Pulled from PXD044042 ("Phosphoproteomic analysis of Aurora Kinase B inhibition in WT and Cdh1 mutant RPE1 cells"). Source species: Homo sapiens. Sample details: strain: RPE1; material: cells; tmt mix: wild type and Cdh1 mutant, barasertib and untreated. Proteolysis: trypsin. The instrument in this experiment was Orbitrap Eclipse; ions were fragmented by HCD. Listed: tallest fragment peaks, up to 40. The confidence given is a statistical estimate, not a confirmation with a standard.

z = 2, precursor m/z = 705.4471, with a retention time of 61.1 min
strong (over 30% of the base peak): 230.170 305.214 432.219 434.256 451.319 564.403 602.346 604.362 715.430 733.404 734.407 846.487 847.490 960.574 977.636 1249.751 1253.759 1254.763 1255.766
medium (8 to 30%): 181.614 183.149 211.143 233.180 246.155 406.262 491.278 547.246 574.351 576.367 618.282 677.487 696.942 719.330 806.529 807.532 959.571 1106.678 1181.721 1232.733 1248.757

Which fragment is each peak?
451.32	y1 +K[+304.2071]
564.40	y2 +L
677.49	y3 +L
806.53	y4 +E
434.26	b1 +[+304.2071]-E
491.28	b2 +G
604.36	b3 +L
733.40	b4 +E
846.49	b5 +L
959.57	b6 +L
406.26	a1
576.37	a3
305.21	intact tag

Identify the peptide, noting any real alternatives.
[+304.2071]-EGLELLK[+304.2071]
Posterior probability: 95%
Not ruled out: nothing close

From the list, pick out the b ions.
b1, b2, b3, b4, b5 and b6.

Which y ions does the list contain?
y1, y2, y3 and y4.